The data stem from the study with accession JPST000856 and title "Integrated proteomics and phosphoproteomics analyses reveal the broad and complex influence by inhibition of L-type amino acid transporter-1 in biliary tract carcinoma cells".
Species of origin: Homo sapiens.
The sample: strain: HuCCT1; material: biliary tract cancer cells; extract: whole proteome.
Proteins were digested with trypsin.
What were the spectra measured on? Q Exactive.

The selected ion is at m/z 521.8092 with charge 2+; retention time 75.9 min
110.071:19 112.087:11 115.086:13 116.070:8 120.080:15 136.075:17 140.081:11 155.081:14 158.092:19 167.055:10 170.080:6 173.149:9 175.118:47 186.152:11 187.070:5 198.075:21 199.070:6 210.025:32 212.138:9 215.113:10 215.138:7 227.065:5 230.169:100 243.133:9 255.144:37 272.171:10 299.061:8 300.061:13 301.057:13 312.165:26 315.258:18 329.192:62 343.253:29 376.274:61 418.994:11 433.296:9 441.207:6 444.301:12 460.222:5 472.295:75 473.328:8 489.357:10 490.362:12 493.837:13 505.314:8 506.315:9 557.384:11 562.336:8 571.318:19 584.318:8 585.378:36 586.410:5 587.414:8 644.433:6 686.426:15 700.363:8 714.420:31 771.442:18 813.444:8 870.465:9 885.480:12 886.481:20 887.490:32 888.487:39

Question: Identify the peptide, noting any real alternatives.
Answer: [TMT6plex]-LELQ[Deamidated]GPR
Confidence: secure, 98%

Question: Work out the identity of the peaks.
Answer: y1 (175.118), y2 (272.171), y3 (329.192), y5 (571.318), y6 (700.363), b1 (343.253), b2 (472.295), b3 (585.378), b4 (714.420), b5 (771.442), y1-NH3 (158.092), y2-NH3 (255.144), y3-NH3 (312.165), y4-NH3 (441.207), a1 (315.258), a2 (444.301), a3 (557.384), a4 (686.426), imm(R-NH3) (112.087), intact tag (230.169)

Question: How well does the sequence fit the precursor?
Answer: The calculated m/z is 521.8084, so the error is +1.6 ppm.